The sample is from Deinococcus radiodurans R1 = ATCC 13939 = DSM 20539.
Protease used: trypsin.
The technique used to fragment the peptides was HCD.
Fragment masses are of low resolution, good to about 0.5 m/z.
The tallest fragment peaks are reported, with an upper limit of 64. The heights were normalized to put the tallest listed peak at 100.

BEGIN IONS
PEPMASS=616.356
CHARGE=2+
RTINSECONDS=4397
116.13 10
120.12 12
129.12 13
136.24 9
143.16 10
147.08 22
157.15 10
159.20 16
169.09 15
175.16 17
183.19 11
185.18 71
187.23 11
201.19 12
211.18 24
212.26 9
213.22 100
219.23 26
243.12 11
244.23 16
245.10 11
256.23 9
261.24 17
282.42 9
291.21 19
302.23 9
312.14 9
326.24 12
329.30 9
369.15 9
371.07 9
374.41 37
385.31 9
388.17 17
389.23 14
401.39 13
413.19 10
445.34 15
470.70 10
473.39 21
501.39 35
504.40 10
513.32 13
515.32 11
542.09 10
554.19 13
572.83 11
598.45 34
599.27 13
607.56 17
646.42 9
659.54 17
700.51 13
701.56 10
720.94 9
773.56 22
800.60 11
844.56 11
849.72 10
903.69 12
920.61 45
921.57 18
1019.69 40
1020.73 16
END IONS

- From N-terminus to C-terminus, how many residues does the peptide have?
  12 amino acid residues.

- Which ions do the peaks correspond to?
  261.24 = y3, 374.41 = y4, 473.39 = y5, 659.54 = y7, 773.56 = y8, 920.61 = y9, 1019.69 = y10, 213.22 = b2, 187.23 = y2-NH3, 244.23 = y3-NH3, 501.39 = y10-H2O++, 185.18 = a2, 607.56 = precursor-H2O++, 120.12 = F immonium, 921.57 = y9 isotope, 1020.73 = y10 isotope

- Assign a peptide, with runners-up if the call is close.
  VLVFNGEVIGGK
Confidence: near certain

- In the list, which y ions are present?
  y3, y4, y5, y7, y8, y9 and y10.